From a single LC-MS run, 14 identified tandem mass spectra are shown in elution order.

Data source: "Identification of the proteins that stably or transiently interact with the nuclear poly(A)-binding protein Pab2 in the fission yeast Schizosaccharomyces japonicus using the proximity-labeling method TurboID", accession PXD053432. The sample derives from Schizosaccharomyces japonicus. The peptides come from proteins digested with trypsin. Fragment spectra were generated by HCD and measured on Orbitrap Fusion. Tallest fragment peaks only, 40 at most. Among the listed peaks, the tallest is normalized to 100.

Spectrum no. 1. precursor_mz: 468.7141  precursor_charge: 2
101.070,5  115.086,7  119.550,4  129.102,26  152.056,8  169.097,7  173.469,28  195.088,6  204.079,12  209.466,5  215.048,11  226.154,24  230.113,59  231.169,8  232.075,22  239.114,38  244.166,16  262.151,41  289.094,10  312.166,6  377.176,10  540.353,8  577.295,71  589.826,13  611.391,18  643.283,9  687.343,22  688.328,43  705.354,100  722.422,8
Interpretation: AC(+57.02)QSLDSR
Confidence in the match: 98%
Could also be: -
Calculated monoisotopic mass: 935.4131 Da | Error: +0.6 ppm
Fragment matches:
262.151	y2 +SR
377.176	y3 +D
577.295	y5 +SL
705.354	y6 +Q
232.075	b2 +AC(+57.02)
687.343	y6-H2O
688.328	y6-NH3
204.079	a2
289.094	int. C(+57.02)Q
101.070	Imm-Q

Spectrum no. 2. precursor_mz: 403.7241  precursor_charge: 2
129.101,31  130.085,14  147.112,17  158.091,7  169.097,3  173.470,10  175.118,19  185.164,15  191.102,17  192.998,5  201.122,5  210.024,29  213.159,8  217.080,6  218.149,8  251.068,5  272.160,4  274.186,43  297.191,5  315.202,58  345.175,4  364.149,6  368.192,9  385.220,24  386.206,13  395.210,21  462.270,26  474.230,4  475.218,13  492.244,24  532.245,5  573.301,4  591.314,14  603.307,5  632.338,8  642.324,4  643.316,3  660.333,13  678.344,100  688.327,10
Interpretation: KSEFPAK
Confidence in the match: 99%
Could also be: -
Calculated monoisotopic mass: 805.4334 Da | Error: +0.3 ppm
Fragment matches:
147.112	y1 +K
218.149	y2 +A
315.202	y3 +P
462.270	y4 +F
591.314	y5 +E
678.344	y6 +S
345.175	b3 +KSE
492.244	b4 +F
660.333	b6 +PA
129.101	y1-H2O
130.085	y1-NH3
201.122	y2-NH3
297.191	y3-H2O
573.301	y5-H2O
474.230	b4-H2O
475.218	b4-NH3
642.324	b6-H2O
632.338	a6
395.210	precursor-NH3 2+
169.097	int. PA
217.080	int. SE
364.149	int. SEF

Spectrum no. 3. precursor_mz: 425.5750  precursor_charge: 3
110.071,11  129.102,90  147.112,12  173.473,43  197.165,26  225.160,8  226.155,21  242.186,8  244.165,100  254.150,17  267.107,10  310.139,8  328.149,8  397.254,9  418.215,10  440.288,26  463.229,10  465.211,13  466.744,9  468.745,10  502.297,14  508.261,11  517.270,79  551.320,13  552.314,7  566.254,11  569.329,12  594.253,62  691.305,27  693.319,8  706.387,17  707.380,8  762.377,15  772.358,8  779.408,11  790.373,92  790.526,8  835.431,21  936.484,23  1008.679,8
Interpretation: KIPTEHEPVPK
Confidence in the match: 99%
Could also be: -
Calculated monoisotopic mass: 1273.7030 Da | Error: +0.1 ppm
Fragment matches:
147.112	y1 +K
244.165	y2 +P
936.484	y8
468.745	y8 2+
517.270	y9 2+ +P
242.186	b2 +KI
440.288	b4 +PT
569.329	b5 +E
706.387	b6 +H
835.431	b7 +E
418.215	b7 2+
466.744	b8 2+ +P
129.102	y1-H2O
226.155	y2-H2O
508.261	y9-H2O 2+
225.160	b2-NH3
551.320	b5-H2O
267.107	int. EH
310.139	int. PTE-H2O
328.149	int. PTE
463.229	int. HEPV
465.211	int. PTEH
594.253	int. PTEHE
691.305	int. PTEHEP
110.071	Imm-H

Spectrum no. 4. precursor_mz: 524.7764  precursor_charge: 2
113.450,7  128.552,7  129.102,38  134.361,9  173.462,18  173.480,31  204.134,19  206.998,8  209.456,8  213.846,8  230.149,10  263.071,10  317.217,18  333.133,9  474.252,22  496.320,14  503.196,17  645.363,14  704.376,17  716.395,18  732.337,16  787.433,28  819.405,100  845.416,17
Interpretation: TKDC(+57.02)NLLGK
Confidence in the match: 99%
Could also be: -
Calculated monoisotopic mass: 1047.5383 Da | Error: -0.0 ppm
Fragment matches:
204.134	y2 +GK
317.217	y3 +L
704.376	y6 +C(+57.02)NL
819.405	y7 +D
474.252	y8 2+ +K
230.149	b2 +TK
732.337	b6
845.416	b7 +L
129.102	y1-H2O

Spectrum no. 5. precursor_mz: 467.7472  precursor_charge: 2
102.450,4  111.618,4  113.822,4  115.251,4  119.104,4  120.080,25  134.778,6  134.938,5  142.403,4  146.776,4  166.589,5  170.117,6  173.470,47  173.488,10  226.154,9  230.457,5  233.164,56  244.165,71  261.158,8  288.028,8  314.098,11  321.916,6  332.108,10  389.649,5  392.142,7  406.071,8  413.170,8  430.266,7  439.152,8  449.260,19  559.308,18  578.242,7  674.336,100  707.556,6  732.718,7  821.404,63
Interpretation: LFDESVPK
Confidence in the match: 99%
Could also be: -
Calculated monoisotopic mass: 933.4807 Da | Error: -1.0 ppm
Fragment matches:
244.165	y2 +PK
430.266	y4 +SV
559.308	y5 +E
674.336	y6 +D
821.404	y7 +F
261.158	b2 +LF
226.154	y2-H2O
233.164	a2
314.098	int. DES-H2O
332.108	int. DES
392.142	int. FDE
120.080	Imm-F

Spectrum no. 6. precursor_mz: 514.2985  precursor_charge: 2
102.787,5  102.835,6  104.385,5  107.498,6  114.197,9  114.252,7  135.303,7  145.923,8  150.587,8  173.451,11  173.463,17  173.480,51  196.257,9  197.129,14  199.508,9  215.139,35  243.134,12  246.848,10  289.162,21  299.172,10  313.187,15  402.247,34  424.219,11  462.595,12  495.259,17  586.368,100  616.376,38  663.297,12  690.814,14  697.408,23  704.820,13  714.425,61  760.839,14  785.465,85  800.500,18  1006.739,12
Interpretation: ELAQALINR
Confidence in the match: 99%
Could also be: -
Calculated monoisotopic mass: 1026.5822 Da | Error: +0.2 ppm
Fragment matches:
289.162	y2 +NR
402.247	y3 +I
586.368	y5 +AL
714.425	y6 +Q
785.465	y7 +A
243.134	b2 +EL
424.219	b4-H2O
495.259	b5-H2O
215.139	a2
313.187	int. LAQ

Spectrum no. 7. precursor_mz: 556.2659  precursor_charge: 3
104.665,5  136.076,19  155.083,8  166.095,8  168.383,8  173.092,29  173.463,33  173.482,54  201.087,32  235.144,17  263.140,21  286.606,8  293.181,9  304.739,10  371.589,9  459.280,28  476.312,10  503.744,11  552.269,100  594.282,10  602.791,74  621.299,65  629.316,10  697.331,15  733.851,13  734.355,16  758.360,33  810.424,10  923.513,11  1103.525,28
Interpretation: AEYVTPTFHPEYGR
Confidence in the match: 90%
Could also be: -
Calculated monoisotopic mass: 1665.7787 Da | Error: -1.7 ppm
Fragment matches:
621.299	y5
758.360	y6 +H
503.744	y8 2+ +TF
1103.525	y9 +P
552.269	y9 2+
602.791	y10 2+ +T
733.851	y12 2+ +YV
201.087	b2 +AE
594.282	y10-NH3 2+
173.092	a2
235.144	int. YV-CO
263.140	int. YV
136.076	Imm-Y
734.355	y12 2+ iso1

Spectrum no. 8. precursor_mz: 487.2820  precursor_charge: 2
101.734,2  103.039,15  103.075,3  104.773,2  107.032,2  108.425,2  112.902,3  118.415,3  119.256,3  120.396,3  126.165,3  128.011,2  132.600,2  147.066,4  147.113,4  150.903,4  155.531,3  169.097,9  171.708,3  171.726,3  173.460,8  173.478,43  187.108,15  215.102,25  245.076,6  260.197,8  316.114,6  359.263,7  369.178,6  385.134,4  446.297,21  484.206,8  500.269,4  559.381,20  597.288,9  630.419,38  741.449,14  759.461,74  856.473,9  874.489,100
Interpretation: VDEALSVLK
Confidence in the match: 99%
Could also be: -
Calculated monoisotopic mass: 972.5492 Da | Error: +0.3 ppm
Fragment matches:
147.113	y1 +K
260.197	y2 +L
359.263	y3 +V
446.297	y4 +S
559.381	y5 +L
630.419	y6 +A
759.461	y7 +E
874.489	y8 +D
215.102	b2 +VD
741.449	y7-H2O
856.473	y8-H2O
597.288	b6-H2O
187.108	a2
245.076	int. DE
316.114	int. DEA

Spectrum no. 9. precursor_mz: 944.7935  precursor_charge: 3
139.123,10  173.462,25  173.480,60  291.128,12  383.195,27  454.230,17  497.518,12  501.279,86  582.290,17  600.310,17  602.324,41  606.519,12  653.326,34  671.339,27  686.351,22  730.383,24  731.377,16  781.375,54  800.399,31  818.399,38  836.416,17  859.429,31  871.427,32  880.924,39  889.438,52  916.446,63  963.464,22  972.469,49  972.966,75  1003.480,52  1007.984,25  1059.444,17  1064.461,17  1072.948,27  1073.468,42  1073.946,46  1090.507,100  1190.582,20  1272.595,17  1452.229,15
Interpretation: EAAAGSLAFAPSPTPSSTVSSGEQTPTQR
Confidence in the match: 90%
Could also be: -
Calculated monoisotopic mass: 2831.3573 Da | Error: +0.5 ppm
Fragment matches:
501.279	y4
602.324	y5 +T
730.383	y6 +Q
859.429	y7 +E
916.446	y8 +G
1003.480	y9 +S
1090.507	y10 +S
781.375	y15 2+
972.469	y19 2+
1007.984	y20 2+ +A
671.339	b8
818.399	b9 +F
889.438	b10 +A
963.464	y19-H2O 2+
582.290	b7-H2O
653.326	b8-H2O
800.399	b9-H2O
871.427	b10-H2O
383.195	int. PSPT
972.966	y19 2+ iso1

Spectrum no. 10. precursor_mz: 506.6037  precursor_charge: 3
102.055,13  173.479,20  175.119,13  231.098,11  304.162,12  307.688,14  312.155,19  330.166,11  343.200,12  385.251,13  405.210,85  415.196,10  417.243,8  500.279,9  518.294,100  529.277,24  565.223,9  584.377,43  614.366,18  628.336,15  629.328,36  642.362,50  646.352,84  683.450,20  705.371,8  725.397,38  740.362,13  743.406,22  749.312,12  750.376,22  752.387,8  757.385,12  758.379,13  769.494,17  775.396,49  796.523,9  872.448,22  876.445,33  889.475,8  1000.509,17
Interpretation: KVDWLTEQLTER
Confidence in the match: 99%
Could also be: -
Calculated monoisotopic mass: 1516.7886 Da | Error: +0.5 ppm
Fragment matches:
175.119	y1 +R
304.162	y2 +E
405.210	y3 +T
518.294	y4 +L
646.352	y5 +Q
775.396	y6 +E
876.445	y7 +T
343.200	b3 +KVD
529.277	b4 +W
642.362	b5 +L
743.406	b6 +T
872.448	b7 +E
1000.509	b8 +Q
500.279	y4-H2O
628.336	y5-H2O
629.328	y5-NH3
757.385	y6-H2O
725.397	b6-H2O
614.366	a5
231.098	int. TE
415.196	int. DWL
102.055	Imm-E

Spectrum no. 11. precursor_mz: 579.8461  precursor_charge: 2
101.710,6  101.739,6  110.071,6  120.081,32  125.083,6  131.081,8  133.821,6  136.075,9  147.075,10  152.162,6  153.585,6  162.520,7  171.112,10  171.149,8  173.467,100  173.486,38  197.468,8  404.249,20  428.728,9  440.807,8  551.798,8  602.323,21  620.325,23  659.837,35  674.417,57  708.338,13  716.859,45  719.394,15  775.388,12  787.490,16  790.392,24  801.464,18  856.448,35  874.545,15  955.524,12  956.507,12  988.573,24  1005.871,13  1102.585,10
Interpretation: VANSLSSVLLR
Confidence in the match: 90%
Could also be: -
Calculated monoisotopic mass: 1157.6768 Da | Error: +0.7 ppm
Fragment matches:
674.417	y6
787.490	y7 +L
988.573	y9 +NS
171.112	b2 +VA

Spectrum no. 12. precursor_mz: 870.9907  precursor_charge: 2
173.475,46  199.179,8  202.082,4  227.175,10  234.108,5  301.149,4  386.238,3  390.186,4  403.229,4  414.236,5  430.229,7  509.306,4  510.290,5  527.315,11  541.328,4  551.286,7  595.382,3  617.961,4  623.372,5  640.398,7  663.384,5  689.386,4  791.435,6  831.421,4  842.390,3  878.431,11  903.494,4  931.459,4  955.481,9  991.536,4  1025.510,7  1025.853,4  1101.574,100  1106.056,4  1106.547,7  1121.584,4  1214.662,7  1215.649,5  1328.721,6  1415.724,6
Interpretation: IIVSNLPTDVTEAQIK
Confidence in the match: 90%
Could also be: -
Calculated monoisotopic mass: 1739.9669 Da | Error: -0.0 ppm
Fragment matches:
689.386	y6
903.494	y8 +DV
1101.574	y10 +PT
551.286	y10 2+
1214.662	y11 +L
1328.721	y12 +N
1415.724	y13 +S
227.175	b2 +II
527.315	b5 +VSN
640.398	b6 +L
509.306	b5-H2O
510.290	b5-NH3
623.372	b6-NH3
199.179	a2
202.082	int. SN
301.149	int. VSN
414.236	int. IVSN

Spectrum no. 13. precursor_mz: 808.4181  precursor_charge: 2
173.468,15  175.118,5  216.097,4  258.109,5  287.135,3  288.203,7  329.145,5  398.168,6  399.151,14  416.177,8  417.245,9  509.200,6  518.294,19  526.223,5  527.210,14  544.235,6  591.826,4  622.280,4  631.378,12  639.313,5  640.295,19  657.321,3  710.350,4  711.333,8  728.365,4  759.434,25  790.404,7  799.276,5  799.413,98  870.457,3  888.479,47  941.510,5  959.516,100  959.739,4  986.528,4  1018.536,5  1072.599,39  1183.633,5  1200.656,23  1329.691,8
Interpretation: QSAEQLAEQLTELR
Confidence in the match: 99%
Could also be: -
Calculated monoisotopic mass: 1614.8213 Da | Error: +0.2 ppm
Fragment matches:
175.118	y1 +R
288.203	y2 +L
417.245	y3 +E
518.294	y4 +T
631.378	y5 +L
759.434	y6 +Q
888.479	y7 +E
959.516	y8 +A
1072.599	y9 +L
1200.656	y10 +Q
1329.691	y11 +E
216.097	b2 +QS
287.135	b3 +A
416.177	b4 +E
544.235	b5 +Q
657.321	b6 +L
728.365	b7 +A
941.510	y8-H2O
1183.633	y10-NH3
591.826	y10-H2O 2+
398.168	b4-H2O
399.151	b4-NH3
526.223	b5-H2O
527.210	b5-NH3
639.313	b6-H2O
640.295	b6-NH3
710.350	b7-H2O
711.333	b7-NH3
799.413	precursor-H2O 2+
258.109	int. EQ
329.145	int. AEQ

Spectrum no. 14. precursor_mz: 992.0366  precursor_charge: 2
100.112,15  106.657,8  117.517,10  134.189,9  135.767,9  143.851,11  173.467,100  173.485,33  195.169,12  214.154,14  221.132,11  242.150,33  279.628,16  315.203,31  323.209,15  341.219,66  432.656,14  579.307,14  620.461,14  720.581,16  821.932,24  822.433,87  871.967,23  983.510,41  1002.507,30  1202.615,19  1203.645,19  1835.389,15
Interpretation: QLVPTIESISDLSADVPAK
Confidence in the match: 90%
Could also be: -
Calculated monoisotopic mass: 1982.0572 Da | Error: +0.7 ppm
Fragment matches:
315.203	y3 +PAK
1002.507	y10
1202.615	y12 +SI
821.932	y16 2+
242.150	b2 +QL
341.219	b3 +V
323.209	b3-H2O
214.154	a2